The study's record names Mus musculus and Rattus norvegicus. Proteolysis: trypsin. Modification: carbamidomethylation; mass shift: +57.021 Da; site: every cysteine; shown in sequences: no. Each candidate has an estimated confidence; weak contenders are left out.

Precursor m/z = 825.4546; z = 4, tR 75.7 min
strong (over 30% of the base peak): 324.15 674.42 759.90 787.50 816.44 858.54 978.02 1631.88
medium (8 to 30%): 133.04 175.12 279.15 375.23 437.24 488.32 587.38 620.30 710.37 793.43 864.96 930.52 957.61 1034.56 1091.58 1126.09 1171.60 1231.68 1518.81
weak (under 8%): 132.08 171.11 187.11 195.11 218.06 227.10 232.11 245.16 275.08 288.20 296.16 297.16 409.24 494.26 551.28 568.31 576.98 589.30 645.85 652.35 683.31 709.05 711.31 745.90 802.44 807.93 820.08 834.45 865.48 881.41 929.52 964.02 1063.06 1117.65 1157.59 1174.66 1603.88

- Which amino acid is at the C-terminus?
  It is arginine (R).

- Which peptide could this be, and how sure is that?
  LTNLNVDRNHLEVLPPEIGGCVALSVLSLR
Match confidence: 0.99

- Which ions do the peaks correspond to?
  C(cam) immonium (133.04) | internal IG (171.11) | y1+ (175.12) | internal SV (187.11) | internal PP (195.11) | internal GC (218.06) | internal PE (227.10) | internal GGC (275.08) | y2+ (288.20) | internal PPE (324.15) | y3+ (375.23) | internal LPPE (437.24) | y4+ (488.32) | internal PPEIG (494.26) | internal PPEIGG (551.28) | b15+++ (576.98) | y5+ (587.38) | b10++ (589.30) | b11++ (645.85) | b17+++ (652.35) | y6+ (674.42) | b19+++ (709.05) | b12++ (710.37) | b13++ (759.90) | y7+ (787.50) | b14-NH3++ (807.93) | b14++ (816.44) | y8+ (858.54) | b15++ (864.96) | b15++ M+1 (865.48) | y9+ (957.61) | b17++ (978.02) | b18++ (1034.56) | b19++ (1063.06) | b20++ (1091.58) | b21++ (1171.60) | y11+ (1174.66) | y12+ (1231.68) | b13+ (1518.81) | a14+ (1603.88) | b14+ (1631.88)

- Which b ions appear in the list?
  b10, b11, b12, b13, b14, b15, b17, b18, b19, b20 and b21.

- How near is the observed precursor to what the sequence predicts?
  The expected m/z is 825.4540, making the error +0.8 ppm.

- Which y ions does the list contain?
  y1, y2, y3, y4, y5, y6, y7, y8, y9, y11 and y12.

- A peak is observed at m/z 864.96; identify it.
  m/z 864.96 is b15++: the first 15 residues (LTNLNVDRNHLEVLP), charge 2+.